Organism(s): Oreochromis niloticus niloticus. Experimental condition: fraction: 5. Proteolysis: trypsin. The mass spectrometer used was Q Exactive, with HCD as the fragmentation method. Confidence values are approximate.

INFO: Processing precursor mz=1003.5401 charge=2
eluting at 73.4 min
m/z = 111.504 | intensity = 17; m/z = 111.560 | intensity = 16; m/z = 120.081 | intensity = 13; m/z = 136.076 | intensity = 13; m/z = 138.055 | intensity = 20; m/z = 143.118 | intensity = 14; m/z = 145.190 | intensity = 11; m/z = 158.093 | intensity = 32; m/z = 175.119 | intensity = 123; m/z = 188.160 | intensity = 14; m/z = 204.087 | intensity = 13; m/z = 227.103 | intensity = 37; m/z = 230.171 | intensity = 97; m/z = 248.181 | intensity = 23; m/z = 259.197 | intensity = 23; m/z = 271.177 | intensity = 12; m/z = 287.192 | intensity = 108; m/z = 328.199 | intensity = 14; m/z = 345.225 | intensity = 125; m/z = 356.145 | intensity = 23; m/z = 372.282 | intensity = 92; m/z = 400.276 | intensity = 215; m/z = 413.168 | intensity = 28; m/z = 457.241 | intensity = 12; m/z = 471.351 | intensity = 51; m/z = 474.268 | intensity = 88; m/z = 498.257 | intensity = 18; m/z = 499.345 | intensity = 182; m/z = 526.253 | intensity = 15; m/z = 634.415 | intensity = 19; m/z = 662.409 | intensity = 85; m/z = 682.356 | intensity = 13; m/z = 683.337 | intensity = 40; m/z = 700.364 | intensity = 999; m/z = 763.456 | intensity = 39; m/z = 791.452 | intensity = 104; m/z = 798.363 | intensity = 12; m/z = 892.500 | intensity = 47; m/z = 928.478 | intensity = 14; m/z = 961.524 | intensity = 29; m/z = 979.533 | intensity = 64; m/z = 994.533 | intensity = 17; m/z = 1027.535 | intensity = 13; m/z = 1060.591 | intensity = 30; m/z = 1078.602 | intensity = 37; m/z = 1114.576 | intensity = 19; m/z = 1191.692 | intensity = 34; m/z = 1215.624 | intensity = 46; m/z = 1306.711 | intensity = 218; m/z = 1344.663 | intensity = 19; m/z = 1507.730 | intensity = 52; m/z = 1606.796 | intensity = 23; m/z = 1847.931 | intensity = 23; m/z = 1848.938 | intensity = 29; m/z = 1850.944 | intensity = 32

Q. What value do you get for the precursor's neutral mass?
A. Evaluating 2 × (m/z − 1.00728) gives 2005.066 Da.

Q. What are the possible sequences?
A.
- (tmt)-GLVYETSVLDPEEGIR (99%)

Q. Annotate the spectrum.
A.
mz,ion
136.076,immonium Y
158.093,y(1)-NH3+
175.119,y(1)+
227.103,int. PE
230.171,cleaved tag
259.197,a(1)+
271.177,y(2)-NH3+
287.192,b(1)+
328.199,y(3)-NH3+
345.225,y(3)+
356.145,int. PEE
372.282,a(2)+
400.276,b(2)+
413.168,int. PEEG
457.241,y(4)-NH3+
471.351,a(3)+
474.268,y(4)+
499.345,b(3)+
526.253,int. PEEGI
634.415,a(4)+
662.409,b(4)+
682.356,y(6)-H2O+
683.337,y(6)-NH3+
700.364,y(6)+
763.456,a(5)+
791.452,b(5)+
798.363,y(7)-NH3+
892.500,b(6)+
928.478,y(8)+
961.524,b(7)-H2O+
979.533,b(7)+
994.533,parent-H2O++
1027.535,y(9)+
1060.591,b(8)-H2O+
1078.602,b(8)+
1114.576,y(10)+
1191.692,b(9)+
1215.624,y(11)+
1306.711,b(10)+
1344.663,y(12)+
1507.730,y(13)+
1606.796,y(14)+

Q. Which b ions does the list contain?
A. b1, b2, b3, b4, b5, b6, b7, b8, b9 and b10.

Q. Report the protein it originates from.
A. Citrate synthase (CS, A0A669DQK3), residues 92 to 107.

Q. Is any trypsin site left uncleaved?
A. It has none.